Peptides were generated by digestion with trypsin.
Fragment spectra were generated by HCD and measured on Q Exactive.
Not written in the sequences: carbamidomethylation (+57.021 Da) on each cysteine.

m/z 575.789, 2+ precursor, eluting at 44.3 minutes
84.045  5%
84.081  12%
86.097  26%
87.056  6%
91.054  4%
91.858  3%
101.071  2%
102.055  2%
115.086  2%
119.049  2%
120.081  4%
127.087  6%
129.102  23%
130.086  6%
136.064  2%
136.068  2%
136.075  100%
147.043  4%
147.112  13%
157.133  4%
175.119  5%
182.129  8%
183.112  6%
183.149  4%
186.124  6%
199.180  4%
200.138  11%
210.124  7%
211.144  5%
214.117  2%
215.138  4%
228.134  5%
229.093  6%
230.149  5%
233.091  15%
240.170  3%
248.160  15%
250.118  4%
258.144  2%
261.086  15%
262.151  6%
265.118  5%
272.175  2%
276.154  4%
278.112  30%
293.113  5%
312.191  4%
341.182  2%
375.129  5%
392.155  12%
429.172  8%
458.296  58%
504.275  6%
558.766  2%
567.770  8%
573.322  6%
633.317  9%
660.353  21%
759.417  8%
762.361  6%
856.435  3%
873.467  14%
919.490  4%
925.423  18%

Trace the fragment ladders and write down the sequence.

Precursor m/z = 575.789, charge = 2+, neutral mass = 1149.563 Da.

y series, C-terminal residue first, counted from water plus a proton (19.018):
y1 147.112: +128.094 = K
y2 248.160: +101.048 = T
y4 458.296: +210.136 = tentatively L/I + P, order unknown
y5 573.322: +115.026 = D
y6 660.353: +87.031 = S
y7 759.417: +99.064 = V
y8 873.467: +114.050 = N
Subtracting the last y ion from MH+: 277.10 = tentatively N + Y, order unknown

For the b series, read from the N-terminus and start from a proton (1.007):
b2 278.112: +277.105 = tentatively N + Y, order unknown
b3 392.155: +114.043 = N

Combined: [gap 277.105]NVSD[gap 210.136]TK. These steps give only the mass of each gap.

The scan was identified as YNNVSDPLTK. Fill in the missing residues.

YN accounts for the 277.105 gap (calc. 277.106).
PL accounts for the 210.136 gap (calc. 210.137).
The whole peptide comes to 1149.567 Da, against 1149.563 measured.

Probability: 99%
Peaks accounted for: 136.075 = imm. Y | 458.296 = y4 | 278.112 = b2 | 86.097 = imm. L/I | 129.102 = y1-H2O | 660.353 = y6 | 248.160 = y2 | 261.086 = b2-NH3 | 873.467 = y8 | 147.112 = y1 | 84.081 = imm. K-NH3 | 392.155 = b3 | 759.417 = y7 | 229.093 = NN internal | 573.322 = y5 | 130.086 = y1-NH3 | 186.124 = NV-CO internal | 87.056 = imm. N | 211.144 = PL internal | 375.129 = b3-NH3 | 230.149 = y2-H2O | 183.149 = PL-CO internal | 312.191 = PLT internal | 250.118 = a2 | 215.138 = LT internal | 856.435 = y8-NH3 | 214.117 = NV internal